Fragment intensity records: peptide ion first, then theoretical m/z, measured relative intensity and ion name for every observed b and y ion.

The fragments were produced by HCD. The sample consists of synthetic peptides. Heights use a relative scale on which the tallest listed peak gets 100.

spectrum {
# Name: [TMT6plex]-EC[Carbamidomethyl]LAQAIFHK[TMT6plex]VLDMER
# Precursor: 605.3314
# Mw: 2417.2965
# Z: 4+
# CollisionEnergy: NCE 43
175.119;38 y1 | 304.162;3 y2 | 359.213;21 b1 | 419.571;7 y8+++ | 435.202;58 y3 | 506.288;1 y10+++ |
519.243;100 b2 | 550.229;11 y4 | 552.981;1 b10+++ | 560.323;30 y7++ | 586.004;1 b11+++ | 628.853;41 y8++ |
632.328;74 b3 | 650.339;1 b9++ | 663.313;14 y5 | 702.387;53 y9++ | 703.365;77 b4 | 758.929;17 y10++ |
762.381;16 y6 | 794.448;15 y11++ | 831.423;33 b5 | 858.477;6 y12++ | 902.460;27 b6 | 1015.544;5 b7 |
1119.639;4 y7 | 1162.613;1 b8 | 1256.698;1 y8
}

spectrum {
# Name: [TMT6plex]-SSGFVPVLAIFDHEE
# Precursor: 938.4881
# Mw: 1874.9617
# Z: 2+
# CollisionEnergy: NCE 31
277.103;2 y2 | 317.202;8 b1 | 404.234;5 b2 | 414.162;66 y3 | 461.256;5 b3 | 529.189;38 y4 |
608.324;29 b4 | 676.257;41 y5 | 707.393;100 b5 | 789.341;17 y6 | 800.440;40 b13++ | 804.445;3 b6 |
860.378;15 y7 | 864.962;68 b14++ | 903.514;27 b7 | 973.463;7 y8 | 1016.598;23 b8 | 1072.531;1 y9 |
1087.635;29 b9 | 1169.584;19 y10 | 1200.719;22 b10 | 1268.652;2 y11 | 1347.787;8 b11 | 1462.814;17 b12 |
1559.774;1 y14
}

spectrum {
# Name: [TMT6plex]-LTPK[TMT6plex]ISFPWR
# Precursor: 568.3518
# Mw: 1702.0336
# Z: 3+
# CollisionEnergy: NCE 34
175.119;100 y1 | 343.254;46 b1 | 444.302;27 b2 | 449.810;22 b4++ | 458.251;14 y3 | 506.352;23 b5++ |
541.355;17 b3 | 549.868;55 b6++ | 605.319;4 y4 | 623.402;99 b7++ | 630.377;57 y8++ | 671.929;9 b8++ |
680.901;34 y9++ | 692.352;10 y5 | 764.968;31 b9++ | 805.436;5 y6
}

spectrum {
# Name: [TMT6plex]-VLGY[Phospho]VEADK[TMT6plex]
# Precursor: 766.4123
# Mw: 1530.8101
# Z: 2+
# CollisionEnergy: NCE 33
329.239;84 b1 | 376.276;100 y1 | 442.323;45 b2 | 491.303;15 y2 | 499.344;13 b3 | 562.340;22 y3 |
602.297;2 y8++ | 691.382;16 y4 | 742.374;15 b4 | 790.451;12 y5 | 841.442;8 b5 | 970.485;13 b6 |
1033.480;4 y6 | 1041.522;5 b7 | 1090.502;23 y7 | 1156.549;28 b8 | 1203.586;27 y8
}

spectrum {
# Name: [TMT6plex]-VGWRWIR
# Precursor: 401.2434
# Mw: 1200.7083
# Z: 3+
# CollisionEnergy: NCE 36
175.119;100 y1 | 237.645;1 y3++ | 288.203;32 y2 | 315.695;3 y4++ | 329.239;29 b1 | 364.724;78 b4++ |
386.260;61 b2 | 408.735;3 y5++ | 437.246;25 y6++ | 457.764;16 b5++ | 474.282;65 y3 | 514.306;13 b6++ |
572.339;21 b3 | 728.440;2 b4 | 816.463;1 y5 | 873.484;3 y6
}

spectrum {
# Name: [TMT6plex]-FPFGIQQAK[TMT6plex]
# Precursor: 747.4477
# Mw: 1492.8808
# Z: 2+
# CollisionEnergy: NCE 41
376.276;55 y1 | 377.239;100 b1 | 447.313;50 y2 | 474.291;10 b2 | 575.371;34 y3 | 621.360;12 b3 |
678.381;32 b4 | 703.430;33 y4 | 791.465;12 b5 | 816.514;7 y5 | 873.536;18 y6 | 919.524;8 b6 |
1020.604;8 y7 | 1047.583;4 b7 | 1117.657;26 y8
}